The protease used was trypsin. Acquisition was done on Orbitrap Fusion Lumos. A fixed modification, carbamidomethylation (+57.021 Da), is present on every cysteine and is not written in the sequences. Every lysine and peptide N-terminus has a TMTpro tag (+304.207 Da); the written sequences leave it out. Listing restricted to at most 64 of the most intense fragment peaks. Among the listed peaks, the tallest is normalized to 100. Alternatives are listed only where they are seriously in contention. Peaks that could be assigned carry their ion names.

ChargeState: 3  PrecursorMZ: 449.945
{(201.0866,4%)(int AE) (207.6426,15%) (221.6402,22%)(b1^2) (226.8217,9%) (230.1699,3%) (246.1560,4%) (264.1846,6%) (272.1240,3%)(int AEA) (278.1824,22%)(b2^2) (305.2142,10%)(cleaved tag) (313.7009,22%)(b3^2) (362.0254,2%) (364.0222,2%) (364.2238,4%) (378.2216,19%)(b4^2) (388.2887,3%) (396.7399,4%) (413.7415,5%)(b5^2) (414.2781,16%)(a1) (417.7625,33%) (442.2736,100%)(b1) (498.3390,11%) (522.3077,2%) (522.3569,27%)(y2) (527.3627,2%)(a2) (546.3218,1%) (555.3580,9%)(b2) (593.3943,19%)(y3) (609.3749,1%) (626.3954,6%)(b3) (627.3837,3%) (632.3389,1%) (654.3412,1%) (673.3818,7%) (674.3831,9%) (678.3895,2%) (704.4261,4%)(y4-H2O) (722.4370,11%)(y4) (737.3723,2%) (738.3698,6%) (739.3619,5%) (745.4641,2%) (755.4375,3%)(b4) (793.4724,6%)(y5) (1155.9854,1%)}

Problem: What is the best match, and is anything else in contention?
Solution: {"HLAEAAK": "99%"}